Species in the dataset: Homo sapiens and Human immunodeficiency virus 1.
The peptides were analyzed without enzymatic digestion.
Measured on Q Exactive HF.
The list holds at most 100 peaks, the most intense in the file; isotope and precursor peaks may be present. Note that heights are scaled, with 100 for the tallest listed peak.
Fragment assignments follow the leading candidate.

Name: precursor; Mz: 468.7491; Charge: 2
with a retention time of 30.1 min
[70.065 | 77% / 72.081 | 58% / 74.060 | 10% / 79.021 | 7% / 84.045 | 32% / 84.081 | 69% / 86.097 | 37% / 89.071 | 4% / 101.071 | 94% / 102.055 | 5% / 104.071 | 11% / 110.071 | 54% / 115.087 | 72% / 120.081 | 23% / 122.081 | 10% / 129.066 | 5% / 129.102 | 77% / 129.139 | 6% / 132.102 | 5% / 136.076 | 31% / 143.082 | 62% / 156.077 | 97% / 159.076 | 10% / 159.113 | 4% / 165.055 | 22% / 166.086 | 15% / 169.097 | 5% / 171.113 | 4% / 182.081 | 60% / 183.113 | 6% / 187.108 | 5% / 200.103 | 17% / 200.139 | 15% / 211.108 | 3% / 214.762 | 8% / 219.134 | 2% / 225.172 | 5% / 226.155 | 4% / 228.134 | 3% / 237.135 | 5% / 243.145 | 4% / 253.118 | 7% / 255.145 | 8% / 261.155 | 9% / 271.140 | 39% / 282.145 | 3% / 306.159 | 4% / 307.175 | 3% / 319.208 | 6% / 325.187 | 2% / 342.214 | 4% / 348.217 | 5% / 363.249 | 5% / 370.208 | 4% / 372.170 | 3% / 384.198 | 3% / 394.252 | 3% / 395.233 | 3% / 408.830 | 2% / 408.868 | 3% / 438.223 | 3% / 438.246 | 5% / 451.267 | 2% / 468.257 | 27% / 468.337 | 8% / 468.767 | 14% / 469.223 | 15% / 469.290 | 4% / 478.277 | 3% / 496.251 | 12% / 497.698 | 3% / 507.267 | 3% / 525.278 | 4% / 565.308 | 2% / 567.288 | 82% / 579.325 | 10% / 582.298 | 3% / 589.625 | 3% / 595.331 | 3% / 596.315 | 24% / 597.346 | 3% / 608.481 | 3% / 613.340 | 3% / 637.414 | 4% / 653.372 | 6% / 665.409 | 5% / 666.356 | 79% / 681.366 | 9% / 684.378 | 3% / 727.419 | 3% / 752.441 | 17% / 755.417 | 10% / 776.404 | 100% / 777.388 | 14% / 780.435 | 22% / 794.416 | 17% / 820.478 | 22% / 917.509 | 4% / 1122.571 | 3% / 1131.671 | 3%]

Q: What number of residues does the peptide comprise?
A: A total of 9 residues.

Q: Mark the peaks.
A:
y1 +Y: 182.081
y2 +A: 253.118
y4 +RS: 496.251
y5 +A: 567.288
y6 +V: 666.356
y7 +Q: 794.416
b2 +AA: 143.082
b3 +Q: 271.140
b4 +V: 370.208
b6 +AR: 597.346
b7 +S: 684.378
b8 +A: 755.417
y7-H2O: 776.404
y7-NH3: 777.388
a2: 115.087
a3: 243.145
a4: 342.214
a8: 727.419
internal SA: 159.076
internal VA: 171.113
internal AQ: 200.103
internal QV-CO: 200.139
internal QV: 228.134
V immonium: 72.081
Q-NH3 immonium: 84.045
Q immonium: 101.071
Y immonium: 136.076

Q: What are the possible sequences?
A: AAQVARSAY (99%)

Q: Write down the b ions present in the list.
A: b2, b3, b4, b6, b7 and b8.

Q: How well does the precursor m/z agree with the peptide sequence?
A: Expected m/z 468.7485; deviation +1.2 ppm.